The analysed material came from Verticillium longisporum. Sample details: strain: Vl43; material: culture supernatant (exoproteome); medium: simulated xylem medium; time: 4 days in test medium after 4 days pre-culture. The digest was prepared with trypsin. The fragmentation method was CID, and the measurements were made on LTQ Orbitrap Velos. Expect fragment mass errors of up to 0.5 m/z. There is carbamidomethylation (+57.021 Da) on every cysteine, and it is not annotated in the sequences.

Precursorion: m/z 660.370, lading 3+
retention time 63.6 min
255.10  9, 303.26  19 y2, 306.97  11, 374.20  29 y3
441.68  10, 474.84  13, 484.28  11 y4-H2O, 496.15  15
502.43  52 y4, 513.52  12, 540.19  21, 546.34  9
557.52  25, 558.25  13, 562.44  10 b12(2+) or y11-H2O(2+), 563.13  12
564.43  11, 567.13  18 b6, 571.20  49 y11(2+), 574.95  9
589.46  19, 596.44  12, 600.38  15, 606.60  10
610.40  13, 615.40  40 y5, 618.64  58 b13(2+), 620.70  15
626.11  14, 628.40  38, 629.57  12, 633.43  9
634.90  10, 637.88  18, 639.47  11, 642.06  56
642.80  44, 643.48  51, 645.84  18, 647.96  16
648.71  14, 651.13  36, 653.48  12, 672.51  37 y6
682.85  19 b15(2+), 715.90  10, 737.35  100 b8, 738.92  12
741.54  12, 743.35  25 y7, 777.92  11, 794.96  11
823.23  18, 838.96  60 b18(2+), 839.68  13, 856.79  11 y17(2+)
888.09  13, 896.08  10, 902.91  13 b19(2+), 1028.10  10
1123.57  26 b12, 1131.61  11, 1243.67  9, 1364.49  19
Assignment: PAVDALGITADVLAGIQAQR
Est. probability: 99%
Mods: none
Molecular formula: C86H147N25O28
Share of listed intensity explained: 43%
Cleavages seen: 12 of 19
Stretches of unproven order: P1-V3, D4-L6, G7-I8, A10-V12